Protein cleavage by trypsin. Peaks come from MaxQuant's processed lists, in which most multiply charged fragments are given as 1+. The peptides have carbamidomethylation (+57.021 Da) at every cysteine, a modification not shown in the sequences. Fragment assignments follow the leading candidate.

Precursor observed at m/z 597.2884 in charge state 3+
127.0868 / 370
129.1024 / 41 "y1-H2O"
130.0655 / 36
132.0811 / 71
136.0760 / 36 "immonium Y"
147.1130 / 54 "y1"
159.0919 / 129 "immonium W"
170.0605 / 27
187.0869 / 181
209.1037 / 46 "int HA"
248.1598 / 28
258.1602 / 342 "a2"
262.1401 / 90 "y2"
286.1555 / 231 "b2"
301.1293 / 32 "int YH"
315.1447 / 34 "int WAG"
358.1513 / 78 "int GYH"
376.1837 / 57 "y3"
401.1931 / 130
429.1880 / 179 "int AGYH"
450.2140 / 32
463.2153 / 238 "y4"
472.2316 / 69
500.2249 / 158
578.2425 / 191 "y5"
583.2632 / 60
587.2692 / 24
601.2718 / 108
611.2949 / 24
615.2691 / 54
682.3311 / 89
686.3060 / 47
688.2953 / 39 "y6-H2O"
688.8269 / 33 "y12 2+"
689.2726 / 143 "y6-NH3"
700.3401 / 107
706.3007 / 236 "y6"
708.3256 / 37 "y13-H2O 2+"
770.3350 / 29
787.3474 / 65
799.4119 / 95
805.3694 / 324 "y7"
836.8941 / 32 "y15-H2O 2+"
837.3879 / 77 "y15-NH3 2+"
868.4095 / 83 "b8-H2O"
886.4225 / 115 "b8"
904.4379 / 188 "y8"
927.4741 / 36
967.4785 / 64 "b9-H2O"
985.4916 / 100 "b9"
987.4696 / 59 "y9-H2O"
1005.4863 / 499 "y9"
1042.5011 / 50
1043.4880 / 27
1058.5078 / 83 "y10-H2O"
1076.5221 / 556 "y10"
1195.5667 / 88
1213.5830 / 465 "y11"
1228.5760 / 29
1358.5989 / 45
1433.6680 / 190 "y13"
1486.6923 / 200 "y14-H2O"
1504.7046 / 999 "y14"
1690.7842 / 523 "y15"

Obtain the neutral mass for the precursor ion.
1788.843 Da, i.e. (m/z − 1.00728) × 3.

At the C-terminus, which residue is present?
K, that is, lysine.

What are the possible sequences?
VWAGYHATVVQDSNDK
Certainty: 99%

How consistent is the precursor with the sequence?
Theoretical m/z = 597.2883, thus error = +0.1 ppm.

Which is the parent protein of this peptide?
Regulator of chromosome condensation-like (LOC113505125, A0A7E5WT37, Trichoplusia ni), residues 251 to 266.

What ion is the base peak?
m/z 1504.7046 is y14: the last 14 residues (AGYHATVVQDSNDK), charge 1+.